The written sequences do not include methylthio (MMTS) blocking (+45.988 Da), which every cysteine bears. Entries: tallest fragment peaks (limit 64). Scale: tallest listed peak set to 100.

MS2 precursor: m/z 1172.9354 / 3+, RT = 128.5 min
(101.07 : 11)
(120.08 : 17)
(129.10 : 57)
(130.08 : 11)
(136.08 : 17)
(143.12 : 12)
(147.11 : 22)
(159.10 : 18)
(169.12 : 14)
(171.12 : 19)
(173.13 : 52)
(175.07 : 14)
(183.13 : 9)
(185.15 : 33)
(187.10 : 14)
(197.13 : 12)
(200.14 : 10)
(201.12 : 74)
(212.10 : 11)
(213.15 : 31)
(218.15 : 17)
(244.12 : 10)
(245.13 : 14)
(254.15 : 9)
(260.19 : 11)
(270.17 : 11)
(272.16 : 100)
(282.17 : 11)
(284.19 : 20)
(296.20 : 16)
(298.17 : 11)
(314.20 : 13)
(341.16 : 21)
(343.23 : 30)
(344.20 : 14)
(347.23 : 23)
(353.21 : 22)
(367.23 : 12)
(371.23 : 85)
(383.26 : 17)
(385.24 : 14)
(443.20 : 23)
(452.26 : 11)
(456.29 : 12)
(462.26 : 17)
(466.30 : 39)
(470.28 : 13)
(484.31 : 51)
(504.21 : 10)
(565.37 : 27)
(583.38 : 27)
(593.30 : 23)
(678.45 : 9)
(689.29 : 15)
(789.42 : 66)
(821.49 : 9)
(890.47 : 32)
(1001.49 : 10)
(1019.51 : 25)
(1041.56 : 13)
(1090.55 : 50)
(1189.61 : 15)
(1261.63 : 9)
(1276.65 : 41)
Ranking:
  TVAVIVLDGWGEAKPNEYNAISVAETPVMDSLK, probability 0.90
Modifications: none | Calculated monoisotopic mass: 3515.7858 Da | Explained intensity: 63% | Bond coverage: 14 of 32 | Residues whose order the peaks leave open: T1-V2, L7-I21, P27-V28, S31-K33
Marked peaks: 129.10 -> y_1-H2O | 136.08 -> immonium Y | 173.13 -> a_2 | 197.13 -> internal-PV | 201.12 -> b_2 | 212.10 -> internal-PN | 254.15 -> b_3-H2O | 272.16 -> b_3 | 347.23 -> y_3 | 371.23 -> b_4 | 383.26 -> internal-VAVI | 443.20 -> internal-PVMD | 462.26 -> y_4 | 466.30 -> b_5-H2O | 484.31 -> b_5 | 504.21 -> internal-PNEY | 565.37 -> b_6-H2O | 583.38 -> b_6 | 593.30 -> y_5 | 678.45 -> b_7-H2O | 689.29 -> internal-PNEYNA | 789.42 -> y_7 | 890.47 -> y_8 | 1001.49 -> y_9-H2O | 1019.51 -> y_9 | 1090.55 -> y_10 | 1189.61 -> y_11 | 1276.65 -> y_12

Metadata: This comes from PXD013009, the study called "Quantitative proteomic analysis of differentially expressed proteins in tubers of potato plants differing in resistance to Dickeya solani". Species: Solanum tuberosum. Lyophilized tuber tissue solubilized in ammonium bicarbonate/SDS, acetone precipitated, Lys-C and trypsin digested; nanoACQUITY BEH C18 nano-LC (5-35% acetonitrile, 180 min) coupled to Q Exactive, data-dependent MS/MS. Experimental condition: material: tuber tissue. The protease here was trypsin. Run on Q Exactive.